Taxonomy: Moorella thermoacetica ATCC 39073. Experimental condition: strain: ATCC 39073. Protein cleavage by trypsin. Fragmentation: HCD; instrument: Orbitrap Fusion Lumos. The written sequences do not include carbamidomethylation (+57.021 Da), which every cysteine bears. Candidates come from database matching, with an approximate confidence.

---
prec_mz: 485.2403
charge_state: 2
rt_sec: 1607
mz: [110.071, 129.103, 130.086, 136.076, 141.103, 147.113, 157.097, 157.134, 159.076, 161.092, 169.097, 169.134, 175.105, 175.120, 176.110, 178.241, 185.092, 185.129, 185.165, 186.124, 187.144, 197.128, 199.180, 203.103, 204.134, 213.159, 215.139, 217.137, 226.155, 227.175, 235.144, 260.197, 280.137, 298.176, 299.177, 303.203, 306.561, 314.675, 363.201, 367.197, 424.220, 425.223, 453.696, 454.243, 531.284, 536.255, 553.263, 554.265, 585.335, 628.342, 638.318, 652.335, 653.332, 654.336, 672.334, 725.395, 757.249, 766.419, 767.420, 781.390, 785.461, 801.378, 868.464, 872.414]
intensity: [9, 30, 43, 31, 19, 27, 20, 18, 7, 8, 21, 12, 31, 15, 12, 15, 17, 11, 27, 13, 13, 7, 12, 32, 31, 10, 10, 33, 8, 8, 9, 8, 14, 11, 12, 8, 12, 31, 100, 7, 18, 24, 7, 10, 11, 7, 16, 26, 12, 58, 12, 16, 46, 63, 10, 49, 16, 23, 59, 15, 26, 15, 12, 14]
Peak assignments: 130.086 is y1-NH3 | 136.076 is imm Y | 204.134 is y2 | 129.103 is y1-H2O | 147.113 is y1 | 169.097 is b2 | 141.103 is a2 | 801.378 is y7 | 872.414 is y8 | 186.124 is y2-H2O | 638.318 is y6 | 303.203 is y3
Top candidate: PAYYGDVGK [very high, 99%]
Theoretical neutral mass: 968.4603 Da
Share of listed intensity explained: 20%
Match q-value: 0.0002
Measured neutral mass: 968.466 Da
Termini: one end was not made by the enzyme